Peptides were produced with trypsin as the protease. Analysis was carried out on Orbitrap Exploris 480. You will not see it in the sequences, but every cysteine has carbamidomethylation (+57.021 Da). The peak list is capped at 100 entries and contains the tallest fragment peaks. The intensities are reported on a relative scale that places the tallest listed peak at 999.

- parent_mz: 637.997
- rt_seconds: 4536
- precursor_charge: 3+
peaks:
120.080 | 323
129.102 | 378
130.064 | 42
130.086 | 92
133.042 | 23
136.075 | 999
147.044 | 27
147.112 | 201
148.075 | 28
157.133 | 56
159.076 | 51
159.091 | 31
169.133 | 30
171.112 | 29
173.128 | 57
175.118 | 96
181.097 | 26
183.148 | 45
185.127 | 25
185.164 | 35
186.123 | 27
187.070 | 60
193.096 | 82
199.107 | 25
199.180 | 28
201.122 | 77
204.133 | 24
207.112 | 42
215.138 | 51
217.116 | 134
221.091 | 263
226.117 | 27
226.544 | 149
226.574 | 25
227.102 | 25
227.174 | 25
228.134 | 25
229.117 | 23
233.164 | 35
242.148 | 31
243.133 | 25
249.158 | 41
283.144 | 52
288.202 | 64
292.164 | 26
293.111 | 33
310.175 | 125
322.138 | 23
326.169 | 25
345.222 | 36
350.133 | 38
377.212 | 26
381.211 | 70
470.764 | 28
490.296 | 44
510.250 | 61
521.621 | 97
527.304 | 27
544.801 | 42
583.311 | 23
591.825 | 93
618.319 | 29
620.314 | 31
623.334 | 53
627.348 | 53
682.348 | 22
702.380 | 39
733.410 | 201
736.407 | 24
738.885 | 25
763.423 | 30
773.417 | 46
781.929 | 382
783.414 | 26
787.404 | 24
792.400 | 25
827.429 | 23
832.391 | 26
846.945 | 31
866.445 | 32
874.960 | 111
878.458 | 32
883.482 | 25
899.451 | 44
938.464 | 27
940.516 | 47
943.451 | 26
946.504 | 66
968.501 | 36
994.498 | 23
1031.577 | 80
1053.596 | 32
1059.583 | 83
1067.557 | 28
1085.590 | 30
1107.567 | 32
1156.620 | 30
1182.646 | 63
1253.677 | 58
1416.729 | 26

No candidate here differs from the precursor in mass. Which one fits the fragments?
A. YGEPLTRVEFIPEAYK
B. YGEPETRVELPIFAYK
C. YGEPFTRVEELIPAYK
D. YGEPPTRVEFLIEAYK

D

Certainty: very strong, 99%
Fragment assignments: {"120.080": "imm F", "129.102": "y1-H2O", "130.086": "y1-NH3", "136.075": "imm Y", "147.112": "y1", "159.076": "internal-GE-CO", "171.112": "internal-PT-CO", "181.097": "internal-PT-H2O", "187.070": "internal-GE", "193.096": "a2", "199.107": "internal-PT", "199.180": "internal-LI-CO", "201.122": "internal-VE-CO", "215.138": "internal-IE-CO", "221.091": "b2", "227.102": "internal-EP", "227.174": "internal-LI", "229.117": "internal-VE", "243.133": "internal-IE", "292.164": "y2-H2O", "310.175": "y2", "322.138": "a3", "350.133": "b3", "381.211": "y3", "510.250": "y4", "521.621": "y13 3+", "623.334": "y5", "733.410": "y12 2+", "773.417": "y13-NH3 2+", "781.929": "y13 2+", "866.445": "y15-NH3 2+", "874.960": "y15 2+", "883.482": "y7"}